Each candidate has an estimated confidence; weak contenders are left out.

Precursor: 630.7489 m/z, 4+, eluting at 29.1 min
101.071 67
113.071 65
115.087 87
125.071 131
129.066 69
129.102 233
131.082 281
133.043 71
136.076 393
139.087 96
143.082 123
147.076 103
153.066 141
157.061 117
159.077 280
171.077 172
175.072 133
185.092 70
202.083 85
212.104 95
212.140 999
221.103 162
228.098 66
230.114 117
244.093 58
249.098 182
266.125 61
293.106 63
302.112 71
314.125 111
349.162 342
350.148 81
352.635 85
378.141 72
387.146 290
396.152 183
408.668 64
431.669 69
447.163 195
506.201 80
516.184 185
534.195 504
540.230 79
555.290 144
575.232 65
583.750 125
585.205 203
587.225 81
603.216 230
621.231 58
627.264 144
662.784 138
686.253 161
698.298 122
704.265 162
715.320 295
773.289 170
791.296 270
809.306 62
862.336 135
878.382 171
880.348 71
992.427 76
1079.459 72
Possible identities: not identified
Observed mass: 2518.966 Da

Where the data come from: Species listed for the study: Escherichia coli and Homo sapiens. UV crosslinking of cells, OOPS interface enrichment of RNA-protein complexes, RNase release of proteins, tryptic digestion; nanoLC C18 50 cm, data-dependent top-20 HCD on Q Exactive (HEK293) or Orbitrap Lumos. The sample: strain: HEK-293; material: cells; method: Q Exactive, data-dependent HCD, unlabeled. Protein cleavage by trypsin. The method of fragmentation was HCD.